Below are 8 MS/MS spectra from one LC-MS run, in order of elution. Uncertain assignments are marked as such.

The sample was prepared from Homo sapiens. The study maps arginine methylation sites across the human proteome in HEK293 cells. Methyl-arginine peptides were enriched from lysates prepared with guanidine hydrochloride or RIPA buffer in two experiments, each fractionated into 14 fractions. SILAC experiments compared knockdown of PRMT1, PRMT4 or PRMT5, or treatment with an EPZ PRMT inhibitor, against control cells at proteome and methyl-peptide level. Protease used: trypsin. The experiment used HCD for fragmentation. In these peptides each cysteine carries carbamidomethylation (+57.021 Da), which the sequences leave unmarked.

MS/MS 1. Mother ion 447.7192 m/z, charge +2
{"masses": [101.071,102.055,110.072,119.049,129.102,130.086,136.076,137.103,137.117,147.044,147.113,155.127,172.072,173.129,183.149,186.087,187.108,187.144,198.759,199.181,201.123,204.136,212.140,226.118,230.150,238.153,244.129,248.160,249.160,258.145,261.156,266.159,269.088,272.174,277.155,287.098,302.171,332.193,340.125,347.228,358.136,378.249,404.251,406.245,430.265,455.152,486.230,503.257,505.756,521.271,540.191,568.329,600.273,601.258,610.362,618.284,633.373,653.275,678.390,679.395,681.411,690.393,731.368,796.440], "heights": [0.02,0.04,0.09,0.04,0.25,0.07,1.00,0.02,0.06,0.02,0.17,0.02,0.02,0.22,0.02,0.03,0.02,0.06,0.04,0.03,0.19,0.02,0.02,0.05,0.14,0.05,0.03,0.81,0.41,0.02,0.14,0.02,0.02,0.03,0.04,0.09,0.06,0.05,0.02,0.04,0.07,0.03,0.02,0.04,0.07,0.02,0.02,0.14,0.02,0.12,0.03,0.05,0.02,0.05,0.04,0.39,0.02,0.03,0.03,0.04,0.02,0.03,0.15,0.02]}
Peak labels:
129.102 → y1-H2O
130.086 → y1-NH3
136.076 → immonium Y
147.113 → y1
172.072 → int. GN
186.087 → int. NA
244.129 → y2-NH3
249.160 → a2
261.156 → y2
277.155 → b2
287.098 → int. DGN
332.193 → y3
358.136 → int. DGNA
486.230 → y5-NH3
503.257 → y5
600.273 → y6-H2O
601.258 → y6-NH3
618.284 → y6
731.368 → y7
Peptide candidates:
1. YLDGNANK 99%
Calculated mass: 893.4243 Da
Mass error: -0.5 ppm
Share of listed intensity explained: 53%
From protein: Endoribonuclease Dicer (DICER1, Q9UPY3)

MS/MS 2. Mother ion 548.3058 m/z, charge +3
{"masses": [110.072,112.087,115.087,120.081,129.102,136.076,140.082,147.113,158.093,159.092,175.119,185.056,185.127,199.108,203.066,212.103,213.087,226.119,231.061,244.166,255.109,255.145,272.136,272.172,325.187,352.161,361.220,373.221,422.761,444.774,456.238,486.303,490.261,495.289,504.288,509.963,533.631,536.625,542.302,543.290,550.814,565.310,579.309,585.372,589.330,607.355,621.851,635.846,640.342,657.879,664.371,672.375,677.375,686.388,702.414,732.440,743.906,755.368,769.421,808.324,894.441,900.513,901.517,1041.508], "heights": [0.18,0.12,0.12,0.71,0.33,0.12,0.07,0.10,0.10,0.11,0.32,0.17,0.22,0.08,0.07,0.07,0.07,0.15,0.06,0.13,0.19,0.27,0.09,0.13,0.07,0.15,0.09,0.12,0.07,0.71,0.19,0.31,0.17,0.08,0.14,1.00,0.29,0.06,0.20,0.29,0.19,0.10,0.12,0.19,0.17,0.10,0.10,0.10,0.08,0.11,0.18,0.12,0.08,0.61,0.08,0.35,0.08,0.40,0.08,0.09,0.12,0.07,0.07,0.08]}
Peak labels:
112.087 → immonium R-NH3
120.081 → immonium F
158.093 → y1-NH3
175.119 → y1
199.108 → int. TP
213.087 → int. PD
255.109 → b2-NH3
255.145 → y2-NH3
272.136 → b2
272.172 → y2
373.221 → y3
444.774 → y7^2+
456.238 → b8^2+
486.303 → y4
509.963 → y13^3+
542.302 → precursor-H2O^3+
543.290 → b5
550.814 → y9^2+
579.309 → b10^2+
585.372 → y5
607.355 → y10^2+
635.846 → b11^2+
640.342 → b6
657.879 → y11^2+
686.388 → y12^2+
732.440 → y6
755.368 → b7
894.441 → b8-NH3
1041.508 → b9-NH3
Peptide candidates:
1. DRGTLPDRFVITPR 99%
Calculated mass: 1641.8951 Da
Mass error: +0.3 ppm
Share of listed intensity explained: 63%
From protein: Nuclear envelope pore membrane protein POM 121C (POM121C, A8CG34)

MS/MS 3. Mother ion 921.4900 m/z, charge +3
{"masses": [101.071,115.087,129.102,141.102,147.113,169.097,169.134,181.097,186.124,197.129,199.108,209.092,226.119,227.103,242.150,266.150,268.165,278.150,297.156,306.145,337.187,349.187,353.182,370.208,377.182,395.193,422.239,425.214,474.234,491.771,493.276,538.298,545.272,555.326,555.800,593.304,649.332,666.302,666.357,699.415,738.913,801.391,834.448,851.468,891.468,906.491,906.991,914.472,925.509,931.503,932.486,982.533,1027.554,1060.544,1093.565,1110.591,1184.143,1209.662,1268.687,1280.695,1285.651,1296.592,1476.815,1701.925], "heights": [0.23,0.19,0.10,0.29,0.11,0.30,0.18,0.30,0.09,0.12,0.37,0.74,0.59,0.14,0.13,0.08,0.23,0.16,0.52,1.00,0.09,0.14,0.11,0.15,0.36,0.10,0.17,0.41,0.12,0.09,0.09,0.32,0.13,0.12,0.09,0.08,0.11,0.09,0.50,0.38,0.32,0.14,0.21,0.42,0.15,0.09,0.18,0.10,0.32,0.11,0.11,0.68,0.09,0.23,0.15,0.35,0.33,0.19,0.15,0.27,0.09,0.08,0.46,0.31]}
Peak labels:
101.071 → immonium Q
129.102 → y1-H2O
141.102 → int. PA-CO
147.113 → y1
169.097 → int. PA
169.134 → int. PV-CO
197.129 → int. PV
199.108 → a2
209.092 → b2-H2O
226.119 → int. QP
227.103 → b2
242.150 → int. QL
266.150 → int. PPA
268.165 → int. PVA
297.156 → int. PAQ
306.145 → b3-H2O
337.187 → int. PAPA
370.208 → int. QQL
377.182 → b4-H2O
395.193 → b4
422.239 → int. PQPV
425.214 → int. PAQQ
474.234 → b5-H2O
491.771 → y9^2+
493.276 → int. PQPVA
538.298 → int. PAQQL
545.272 → b6-H2O
555.800 → y10^2+
593.304 → int. PAPAQQ
666.357 → int. PAQQLQ
699.415 → y6
738.913 → y14^2+
801.391 → b8-H2O
851.468 → y16^2+
906.491 → y17-H2O^2+
906.991 → y17-NH3^2+
914.472 → b9-H2O
925.509 → y8
932.486 → b9
982.533 → y9
1027.554 → y19-NH3^2+
1060.544 → b10
1093.565 → y10-NH3
1110.591 → y10
1184.143 → y22^2+
1209.662 → y11
1280.695 → y12
1285.651 → b12
1476.815 → y14
1701.925 → y16
Peptide candidates:
1. EPPAPAQQLQPQPVAVQGPEPARVEK selected as M+1 90%
Calculated mass: 2760.4559 Da
Share of listed intensity explained: 87%
From protein: Putative divalent cation/proton antiporter TMEM165 (TMEM165, Q9HC07)

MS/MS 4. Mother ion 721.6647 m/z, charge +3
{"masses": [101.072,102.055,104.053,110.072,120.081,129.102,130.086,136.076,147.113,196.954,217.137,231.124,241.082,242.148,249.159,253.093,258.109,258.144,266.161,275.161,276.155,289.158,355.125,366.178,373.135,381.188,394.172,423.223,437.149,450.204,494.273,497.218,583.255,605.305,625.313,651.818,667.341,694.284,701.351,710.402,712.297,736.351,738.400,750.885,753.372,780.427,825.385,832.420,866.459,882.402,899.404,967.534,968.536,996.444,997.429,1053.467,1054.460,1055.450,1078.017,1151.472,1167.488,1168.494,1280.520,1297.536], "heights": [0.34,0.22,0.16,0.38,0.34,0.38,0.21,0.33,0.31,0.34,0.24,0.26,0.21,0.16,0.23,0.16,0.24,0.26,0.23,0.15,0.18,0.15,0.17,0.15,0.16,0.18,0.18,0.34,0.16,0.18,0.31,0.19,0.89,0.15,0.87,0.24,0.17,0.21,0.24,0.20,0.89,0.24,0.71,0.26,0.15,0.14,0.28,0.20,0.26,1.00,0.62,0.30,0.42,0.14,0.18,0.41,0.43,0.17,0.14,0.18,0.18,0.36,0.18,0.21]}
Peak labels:
101.072 → immonium Q
102.055 → immonium E
104.053 → immonium M
110.072 → immonium H
120.081 → immonium F
129.102 → y1-H2O
130.086 → y1-NH3
147.113 → y1
242.148 → int. IQ
253.093 → int. HD
258.109 → int. QE
258.144 → y2-H2O
266.161 → b2
276.155 → y2
366.178 → int. HDI
381.188 → b3
423.223 → y3
437.149 → int. ECF
494.273 → b4
497.218 → int. HDIM
583.255 → y4
625.313 → b5
694.284 → y5-H2O
710.402 → a6
712.297 → y5
738.400 → b6
825.385 → y6
866.459 → b7
882.402 → y7
997.429 → y8
1054.460 → y9
1151.472 → y10-NH3
1168.494 → y10
1280.520 → y11-NH3
1297.536 → y11
Peptide candidates:
1. KHDIMIQENGN(deam)GLECFEK 50%
2. KHDIMIQEN(deam)GNGLECFEK 45%
The site of the modification is ambiguous.
From protein: Amidophosphoribosyltransferase (PPAT, Q06203)

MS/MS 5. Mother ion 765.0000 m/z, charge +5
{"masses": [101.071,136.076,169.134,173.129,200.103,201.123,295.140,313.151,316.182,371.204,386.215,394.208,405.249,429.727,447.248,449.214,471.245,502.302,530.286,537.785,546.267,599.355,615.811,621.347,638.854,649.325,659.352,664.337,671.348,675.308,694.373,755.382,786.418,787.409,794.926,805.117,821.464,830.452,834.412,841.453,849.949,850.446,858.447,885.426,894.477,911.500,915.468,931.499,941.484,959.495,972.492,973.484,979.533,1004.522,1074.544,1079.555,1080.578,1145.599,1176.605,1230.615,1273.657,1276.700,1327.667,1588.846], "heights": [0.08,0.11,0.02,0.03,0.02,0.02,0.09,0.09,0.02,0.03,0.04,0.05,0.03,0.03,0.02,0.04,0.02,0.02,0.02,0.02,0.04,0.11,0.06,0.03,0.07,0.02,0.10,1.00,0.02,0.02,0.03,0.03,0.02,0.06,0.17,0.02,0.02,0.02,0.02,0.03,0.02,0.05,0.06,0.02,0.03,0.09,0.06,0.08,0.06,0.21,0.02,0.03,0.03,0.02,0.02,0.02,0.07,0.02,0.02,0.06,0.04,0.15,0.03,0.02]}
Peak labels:
101.071 → immonium Q
136.076 → immonium Y
295.140 → int. PSQ-H2O
313.151 → int. PSQ
371.204 → y3
394.208 → b6^2+
405.249 → int. PPPL
429.727 → b7^2+
449.214 → b3
471.245 → b8-H2O^2+
502.302 → int. PPPPL
530.286 → y15^3+
546.267 → b4
599.355 → int. PPPPPL
621.347 → y5
638.854 → y12^2+
659.352 → b5
675.308 → int. PSQYAQ
694.373 → y13-NH3^2+
786.418 → y15-NH3^2+
787.409 → b6
794.926 → y15^2+
821.464 → y7
830.452 → a7
849.949 → y16-H2O^2+
850.446 → y16-NH3^2+
858.447 → b7
894.477 → y17^2+
931.499 → a8
941.484 → b8-H2O
959.495 → b8
979.533 → y9
1074.544 → y20-H2O^2+
1080.578 → y10
1276.700 → y12
1588.846 → y15
Peptide candidates:
1. RYEPIQATPPPPPLPSQYAQPSQPVTSASLHIHSK selected as M+1 50%
2. RYEPIQATPPPPPLPSQ(deam)YAQPSQPVTSASLHIHSK 30%
3. RYEPIQATPPPPPLPSQYAQ(deam)PSQPVTSASLHIHSK 5%
From protein: Tight junction protein 1 (TJP1, Q07157)
Another precursor seems to contribute: QNLAEMGLAVDPNR/2 at m/z 764.38, with y3 386.215, y6 671.348, y8 841.453, y9 972.492

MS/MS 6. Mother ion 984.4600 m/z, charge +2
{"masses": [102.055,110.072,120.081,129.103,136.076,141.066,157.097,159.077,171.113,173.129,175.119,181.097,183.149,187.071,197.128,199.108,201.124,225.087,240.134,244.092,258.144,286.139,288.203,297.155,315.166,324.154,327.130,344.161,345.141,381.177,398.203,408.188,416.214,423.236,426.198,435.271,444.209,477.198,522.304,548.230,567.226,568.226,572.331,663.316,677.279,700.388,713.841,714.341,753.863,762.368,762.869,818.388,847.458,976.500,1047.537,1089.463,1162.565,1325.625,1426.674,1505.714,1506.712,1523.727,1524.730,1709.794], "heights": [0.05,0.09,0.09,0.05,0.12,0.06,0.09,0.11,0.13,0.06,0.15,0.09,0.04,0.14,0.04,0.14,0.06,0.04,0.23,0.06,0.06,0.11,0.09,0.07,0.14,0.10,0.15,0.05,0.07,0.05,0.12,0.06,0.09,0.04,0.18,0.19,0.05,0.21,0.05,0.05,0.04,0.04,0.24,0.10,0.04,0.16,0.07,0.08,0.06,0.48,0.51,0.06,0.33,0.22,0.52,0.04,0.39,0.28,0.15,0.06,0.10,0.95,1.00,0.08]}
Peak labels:
102.055 → immonium E
110.072 → immonium H
120.081 → immonium F
129.103 → int. VG-CO
136.076 → immonium Y
141.066 → b2-H2O
157.097 → int. VG
159.077 → b2
171.113 → int. PT-CO
173.129 → int. TV-CO
175.119 → y1
181.097 → int. PT-H2O
187.071 → int. GE
199.108 → int. PT
201.124 → int. TV
240.134 → b3-H2O
258.144 → b3
286.139 → int. VGE
288.203 → y2
297.155 → b4-H2O
315.166 → b4
416.214 → a5
426.198 → b5-H2O
435.271 → y3
444.209 → b5
477.198 → int. PTYD
572.331 → y4
663.316 → y10^2+
677.279 → int. PTYDAE
700.388 → y5
713.841 → y11^2+
714.341 → y11^2+ 13C
762.368 → y12^2+
762.869 → y12^2+ 13C
847.458 → y6
976.500 → y7
1047.537 → y8
1162.565 → y9
1325.625 → y10
1426.674 → y11
1505.714 → y12-H2O
1506.712 → y12-NH3
1523.727 → y12
1524.730 → y12 13C
1709.794 → y14
Peptide candidates:
1. GTVGEPTYDAEFQHFLR selected as M+1 90%
Calculated mass: 1965.9221 Da
Share of listed intensity explained: 88%
From protein: Cytoplasmic dynein 1 heavy chain 1 (DYNC1H1, Q14204)

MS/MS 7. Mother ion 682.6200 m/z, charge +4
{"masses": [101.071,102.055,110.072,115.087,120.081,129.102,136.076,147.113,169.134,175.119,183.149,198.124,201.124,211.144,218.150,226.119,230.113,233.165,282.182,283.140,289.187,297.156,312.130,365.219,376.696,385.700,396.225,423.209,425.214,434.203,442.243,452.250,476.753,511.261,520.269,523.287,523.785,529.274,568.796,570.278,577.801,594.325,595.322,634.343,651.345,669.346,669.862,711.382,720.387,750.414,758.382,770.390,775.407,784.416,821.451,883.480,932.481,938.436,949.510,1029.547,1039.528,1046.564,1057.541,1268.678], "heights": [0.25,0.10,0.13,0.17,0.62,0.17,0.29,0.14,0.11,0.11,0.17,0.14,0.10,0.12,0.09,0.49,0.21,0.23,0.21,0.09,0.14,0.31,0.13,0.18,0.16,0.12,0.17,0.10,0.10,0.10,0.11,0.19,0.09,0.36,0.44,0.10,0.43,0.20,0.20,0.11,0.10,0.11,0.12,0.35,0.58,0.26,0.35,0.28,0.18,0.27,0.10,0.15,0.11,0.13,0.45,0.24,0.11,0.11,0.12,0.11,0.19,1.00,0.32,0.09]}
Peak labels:
101.071 → immonium Q
102.055 → a1
110.072 → immonium H
120.081 → immonium F
129.102 → y1-H2O
136.076 → immonium Y
147.113 → y1
183.149 → int. PL-CO
198.124 → int. PQ-CO
201.124 → y2-NH3
211.144 → int. PL
218.150 → y2
226.119 → int. PQ
230.113 → int. TQ
282.182 → int. PLA
289.187 → y3
297.156 → int. PQA
376.696 → b6-H2O^2+
385.700 → b6^2+
396.225 → int. PQAV
423.209 → b3
442.243 → b7^2+
452.250 → y4
476.753 → b8-H2O^2+
520.269 → b9-H2O^2+
523.287 → y5
523.785 → y11^2+
529.274 → b9^2+
568.796 → b10-H2O^2+
570.278 → b4
577.801 → b10^2+
594.325 → y6
634.343 → b11^2+
651.345 → y7
669.346 → b5
669.862 → b12^2+
711.382 → b13-H2O^2+
720.387 → b13^2+
750.414 → y8
770.390 → b6
775.407 → b14-H2O^2+
784.416 → b14^2+
821.451 → y9
883.480 → b7
932.481 → y10-NH3
949.510 → y10
1029.547 → a9
1039.528 → b9-H2O
1046.564 → y11
1057.541 → b9
Peptide candidates:
1. ERHFVTISSPLATQIPQAVGAAYAAK selected as M+1 90%
Calculated mass: 2725.4551 Da
Share of listed intensity explained: 85%
From protein: 2-oxoisovalerate dehydrogenase subunit alpha, mitochondrial (BCKDHA, P12694)

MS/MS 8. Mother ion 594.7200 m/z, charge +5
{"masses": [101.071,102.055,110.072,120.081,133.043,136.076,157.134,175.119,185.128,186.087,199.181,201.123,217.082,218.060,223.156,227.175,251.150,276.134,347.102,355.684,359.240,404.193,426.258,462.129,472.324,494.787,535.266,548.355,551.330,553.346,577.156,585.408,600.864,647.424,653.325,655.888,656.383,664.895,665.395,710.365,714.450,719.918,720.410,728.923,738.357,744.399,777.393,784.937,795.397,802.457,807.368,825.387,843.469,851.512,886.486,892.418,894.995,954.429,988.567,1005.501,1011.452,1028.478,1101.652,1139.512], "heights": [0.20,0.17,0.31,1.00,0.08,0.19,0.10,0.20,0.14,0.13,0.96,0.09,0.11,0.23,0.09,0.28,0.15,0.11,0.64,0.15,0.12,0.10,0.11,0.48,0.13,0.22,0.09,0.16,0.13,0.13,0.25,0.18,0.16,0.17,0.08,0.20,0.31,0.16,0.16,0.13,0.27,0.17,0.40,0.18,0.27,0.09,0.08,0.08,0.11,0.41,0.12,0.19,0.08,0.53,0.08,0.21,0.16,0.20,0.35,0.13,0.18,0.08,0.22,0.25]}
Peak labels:
101.071 → immonium Q
102.055 → immonium E
110.072 → immonium H
120.081 → immonium F
136.076 → immonium Y
157.134 → int. LA-CO
175.119 → y1
185.128 → int. LA
186.087 → int. GQ
199.181 → a2
217.082 → int. SE
223.156 → int. LH-CO
227.175 → b2
251.150 → int. LH
276.134 → int. QF
359.240 → y3
404.193 → int. QFQ
426.258 → y7^2+
472.324 → y4
494.787 → y8^2+
551.330 → y9^2+
585.408 → y5
600.864 → y10^2+
655.888 → y11-H2O^2+
656.383 → y11-NH3^2+
664.895 → y11^2+
665.395 → y11^2+ 13C
714.450 → y6
719.918 → y12-H2O^2+
720.410 → y12-NH3^2+
728.923 → y12^2+
795.397 → b20^3+
802.457 → y13^2+
851.512 → y7
886.486 → y15-NH3^2+
894.995 → y15^2+
988.567 → y8
1101.652 → y9
Peptide candidates:
1. IIFYRDGVSEGQFQQVLHHELLAIR selected as M+1 85%
Calculated mass: 2967.5719 Da
Share of listed intensity explained: 66%
From protein: Protein argonaute-2 (AGO2, Q9UKV8)